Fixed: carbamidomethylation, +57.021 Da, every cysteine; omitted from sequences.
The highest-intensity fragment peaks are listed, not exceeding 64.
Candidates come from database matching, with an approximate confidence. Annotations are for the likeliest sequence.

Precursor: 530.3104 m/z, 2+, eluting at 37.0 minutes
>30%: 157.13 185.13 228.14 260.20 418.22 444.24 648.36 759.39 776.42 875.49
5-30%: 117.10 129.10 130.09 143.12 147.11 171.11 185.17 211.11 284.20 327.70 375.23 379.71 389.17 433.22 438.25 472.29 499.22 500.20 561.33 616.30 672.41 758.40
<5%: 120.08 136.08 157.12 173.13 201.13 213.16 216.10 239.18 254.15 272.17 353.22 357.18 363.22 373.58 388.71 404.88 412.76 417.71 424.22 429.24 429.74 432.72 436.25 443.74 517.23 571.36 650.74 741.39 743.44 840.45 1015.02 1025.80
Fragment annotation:
y1	147.11
y2	260.20
y3	375.23
y5	561.33
y6	648.36
y7	776.42
y7++	388.71
y8	875.49
y8++	438.25
b2	185.13
b3	284.20
y1-H2O	129.10
y1-NH3	130.09
y7-H2O	758.40
y7-NH3	759.39
y7-H2O++	379.71
y8-H2O++	429.24
y8-NH3++	429.74
a2	157.13
int(LV-CO)	185.17
int(LV)	213.16
int(QS)	216.10
int(VQ)	228.14
int(SSVD)	389.17
Top candidate: ALVQSSVDIK (99%)
Theoretical neutral mass: 1058.5972 Da; Mass error: +8.6 ppm; Matched intensity: 68%; Protein match: Ran-binding protein 3-like (RANBP3L, Q86VV4); Species: Homo sapiens; Residues the ladder does not order: A1-L2, S6-V7

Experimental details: Sample species: Homo sapiens. The experiment used HCD for fragmentation.